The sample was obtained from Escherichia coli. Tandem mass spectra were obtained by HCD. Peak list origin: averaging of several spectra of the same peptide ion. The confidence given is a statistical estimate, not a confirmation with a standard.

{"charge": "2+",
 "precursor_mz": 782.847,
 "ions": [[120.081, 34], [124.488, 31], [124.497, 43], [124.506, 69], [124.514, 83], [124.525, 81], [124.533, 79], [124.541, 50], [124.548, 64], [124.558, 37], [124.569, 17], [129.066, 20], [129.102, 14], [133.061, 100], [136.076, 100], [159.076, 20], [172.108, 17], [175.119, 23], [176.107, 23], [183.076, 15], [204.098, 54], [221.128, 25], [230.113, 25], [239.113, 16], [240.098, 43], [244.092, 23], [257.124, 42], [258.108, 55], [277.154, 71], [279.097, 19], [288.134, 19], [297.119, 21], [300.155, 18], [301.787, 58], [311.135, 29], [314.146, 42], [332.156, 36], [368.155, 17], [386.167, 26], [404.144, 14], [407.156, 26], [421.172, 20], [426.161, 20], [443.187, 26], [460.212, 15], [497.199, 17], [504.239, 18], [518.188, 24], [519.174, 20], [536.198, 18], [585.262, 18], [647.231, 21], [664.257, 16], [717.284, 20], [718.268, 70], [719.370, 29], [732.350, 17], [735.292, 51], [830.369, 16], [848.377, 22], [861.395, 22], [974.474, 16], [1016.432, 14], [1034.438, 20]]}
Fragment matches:
y1 133.061
immonium Y 136.076
y2 204.098
a2 230.113
b2-18 240.098
b2 258.108
internal LAD 300.155
y3-18 314.146
y3 332.156
internal ADAQ 386.167
b3-17 404.144
internal YDQ 407.156
b3 421.172
y4-17 443.187
y4 460.212
b4-18 518.188
b4-17 519.174
b4 536.198
b5-17 647.231
b5 664.257
b6-18 717.284
b6-17 718.268
b6 735.292
b7 848.377
b9-18 1016.432
b9 1034.438
Peptide matches:
1. QEYDQALADAQQAN, probability 99%
Mods: none
Molecular formula: C64H97N19O27
Theoretical neutral mass: 1563.6801 Da
From protein: Multidrug efflux pump subunit AcrA (acrA, P0AE06)
Residues: 141-154
Order not shown by the fragments: Q1-E2, A8-D9